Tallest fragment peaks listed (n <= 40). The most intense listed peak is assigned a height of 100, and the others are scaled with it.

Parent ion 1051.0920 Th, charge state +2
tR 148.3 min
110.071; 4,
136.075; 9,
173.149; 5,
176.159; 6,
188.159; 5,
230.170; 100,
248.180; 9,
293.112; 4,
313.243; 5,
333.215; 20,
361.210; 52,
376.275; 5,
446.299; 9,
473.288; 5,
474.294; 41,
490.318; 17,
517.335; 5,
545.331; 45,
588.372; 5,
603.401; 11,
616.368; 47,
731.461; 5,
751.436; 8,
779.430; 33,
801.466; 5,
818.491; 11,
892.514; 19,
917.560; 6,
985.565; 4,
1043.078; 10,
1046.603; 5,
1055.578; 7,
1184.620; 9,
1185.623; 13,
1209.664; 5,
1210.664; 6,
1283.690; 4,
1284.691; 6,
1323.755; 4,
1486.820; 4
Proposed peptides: {"[TMT6plex]-MLAAYLYEVSQLK[TMT6plex]N": 0.99}
Modified residues: a TMT 6/10/11-plex tag on the N-terminus and a TMT 6/10/11-plex tag on K13
Calculated monoisotopic mass: 2100.1695 Da
Precursor error: -0.0 ppm
Source protein: Cytosolic non-specific dipeptidase (Cndp2, Q9D1A2)
Position in protein: 462-475
Order not fixed by the main ion series: K13-N14
Peak identities: 136.075 Imm-Y; 230.170 intact tag; 293.112 internal-YE; 333.215 a1+; 361.210 b1+; 446.299 a2+; 473.288 y2-NH3+; 474.294 b2+; 490.318 y2+; 517.335 a3+; 545.331 b3+; 588.372 a4+; 603.401 y3+; 616.368 b4+; 731.461 y4+; 751.436 a5+; 779.430 b5+; 801.466 y5-NH3+; 818.491 y5+; 892.514 b6+; 917.560 y6+; 1046.603 y7+; 1055.578 b7+; 1184.620 b8+; 1185.623 b8+ 13C; 1209.664 y8+; 1210.664 y8+ 13C; 1283.690 b9+; 1284.691 b9+ 13C

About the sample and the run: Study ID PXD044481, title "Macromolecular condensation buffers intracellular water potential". Source organism: Mus musculus. Recorded for this sample: material: primary lung fibroblasts; tmt channels: control, hypoosmotic, hyperosmotic, low temperature, high temperature (duplicates) mixed in one run. The digestion used trypsin. Precursors were fragmented using HCD; instrument: Q Exactive.